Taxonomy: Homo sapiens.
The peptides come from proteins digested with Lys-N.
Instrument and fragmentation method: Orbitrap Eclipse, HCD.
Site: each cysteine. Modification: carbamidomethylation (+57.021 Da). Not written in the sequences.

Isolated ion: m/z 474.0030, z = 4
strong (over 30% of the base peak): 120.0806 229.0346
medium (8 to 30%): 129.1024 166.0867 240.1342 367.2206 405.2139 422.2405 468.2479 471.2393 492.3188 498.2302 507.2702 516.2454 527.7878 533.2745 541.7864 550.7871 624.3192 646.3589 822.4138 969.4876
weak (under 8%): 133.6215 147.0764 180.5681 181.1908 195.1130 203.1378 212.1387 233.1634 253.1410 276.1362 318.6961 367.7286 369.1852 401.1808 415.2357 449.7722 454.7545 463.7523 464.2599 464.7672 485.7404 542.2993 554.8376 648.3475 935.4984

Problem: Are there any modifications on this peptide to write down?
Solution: No, none to report.

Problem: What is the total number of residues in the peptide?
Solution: Number of residues: 16.

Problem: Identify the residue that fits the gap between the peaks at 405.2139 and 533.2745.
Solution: The distance between the peaks is 128.0606, which fits the residue mass of glutamine (Q), 128.0586.

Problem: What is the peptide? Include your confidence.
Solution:
  KEFQLFSSPHGKDLLF, probability 0.99

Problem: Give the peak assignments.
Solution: immonium F (120.0806), y1 (166.0867), b2-H2O (240.1342), internal FQ (276.1362), b3 (405.2139), y7²⁺ (415.2357), y8-H2O²⁺ (454.7545), y8²⁺ (463.7523), y9²⁺ (507.2702), b4-NH3 (516.2454), b4 (533.2745), y10-H2O²⁺ (541.7864), y10²⁺ (550.7871), y11²⁺ (624.3192), b5 (646.3589), internal PHGKDL (648.3475)

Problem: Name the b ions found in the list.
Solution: b3, b4 and b5.